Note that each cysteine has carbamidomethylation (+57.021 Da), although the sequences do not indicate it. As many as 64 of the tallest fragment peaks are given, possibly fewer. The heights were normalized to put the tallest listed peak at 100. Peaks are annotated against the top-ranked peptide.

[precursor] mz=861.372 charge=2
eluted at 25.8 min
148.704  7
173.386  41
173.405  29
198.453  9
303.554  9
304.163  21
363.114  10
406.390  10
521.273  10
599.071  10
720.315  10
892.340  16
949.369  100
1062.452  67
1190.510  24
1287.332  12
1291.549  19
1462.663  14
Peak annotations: 304.16: y2 +Q(deam)R | 892.34: y7 | 949.37: y8 +G | 1062.45: y9 +L | 1190.51: y10 +Q | 1291.55: y11 +T
Suggested sequence: STAGNTQLGGDDWDQ(deam)R, 90%
Share of listed intensity explained: 59%
Backbone bonds with an ion: 6 of 15
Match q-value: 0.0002
Protein match: Chaperone protein DnaK (dnaK, A0A0D8FY77)
Residues: 192-207
Observed mass: 1720.729 Da

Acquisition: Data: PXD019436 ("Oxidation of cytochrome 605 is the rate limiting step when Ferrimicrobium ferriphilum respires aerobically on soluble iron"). The sample analysed here came from Ferrimicrobium acidiphilum DSM 19497. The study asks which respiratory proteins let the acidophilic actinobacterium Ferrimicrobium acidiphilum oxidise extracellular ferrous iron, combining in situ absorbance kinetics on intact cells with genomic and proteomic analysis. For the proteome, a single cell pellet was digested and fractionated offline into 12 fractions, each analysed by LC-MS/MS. Experimental condition: run type: fraction series; strain: DSM 19497; material: cells; fraction: basic reverse phase fraction 01. Digestion enzyme: trypsin. Instrument = Orbitrap Fusion; fragmentation = HCD.